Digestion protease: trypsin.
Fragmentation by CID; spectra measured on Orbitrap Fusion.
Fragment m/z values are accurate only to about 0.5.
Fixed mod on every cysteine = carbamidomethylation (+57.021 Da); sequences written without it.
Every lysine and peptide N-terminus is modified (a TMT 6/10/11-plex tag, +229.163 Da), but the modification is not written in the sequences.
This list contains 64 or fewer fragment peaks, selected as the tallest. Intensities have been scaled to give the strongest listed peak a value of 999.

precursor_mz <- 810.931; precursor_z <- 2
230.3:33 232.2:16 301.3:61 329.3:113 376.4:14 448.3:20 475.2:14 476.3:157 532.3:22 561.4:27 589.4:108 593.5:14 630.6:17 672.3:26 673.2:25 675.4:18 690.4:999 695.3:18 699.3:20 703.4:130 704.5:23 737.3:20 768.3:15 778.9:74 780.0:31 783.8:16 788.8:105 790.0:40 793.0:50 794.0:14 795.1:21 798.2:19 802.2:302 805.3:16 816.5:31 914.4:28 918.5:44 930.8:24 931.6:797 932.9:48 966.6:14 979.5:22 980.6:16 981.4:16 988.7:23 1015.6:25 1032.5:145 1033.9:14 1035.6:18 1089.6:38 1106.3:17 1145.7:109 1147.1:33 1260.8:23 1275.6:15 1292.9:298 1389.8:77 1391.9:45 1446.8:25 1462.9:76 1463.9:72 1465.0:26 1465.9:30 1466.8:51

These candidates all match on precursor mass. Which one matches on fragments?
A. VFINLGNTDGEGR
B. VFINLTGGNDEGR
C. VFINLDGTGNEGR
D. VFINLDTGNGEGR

VFINLDGTGNEGR, labeled C. How many b and y ions match? 14 for A, 15 for B, 21 for C and 18 for D.

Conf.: almost certain, 99%
Marked peaks:
m/z 232.2: y2
m/z 301.3: a1
m/z 329.3: b1
m/z 448.3: a2
m/z 476.3: b2
m/z 532.3: y5
m/z 561.4: a3
m/z 589.4: b3
m/z 672.3: y7-H2O
m/z 690.4: y7
m/z 703.4: b4
m/z 704.5: b4 isotope
m/z 788.8: a5
m/z 802.2: precursor-H2O^2+
m/z 816.5: b5
m/z 918.5: y9
m/z 931.6: b6
m/z 988.7: b7
m/z 1015.6: y10-NH3
m/z 1032.5: y10
m/z 1089.6: b8
m/z 1145.7: y11
m/z 1260.8: b10
m/z 1389.8: b11
m/z 1446.8: b12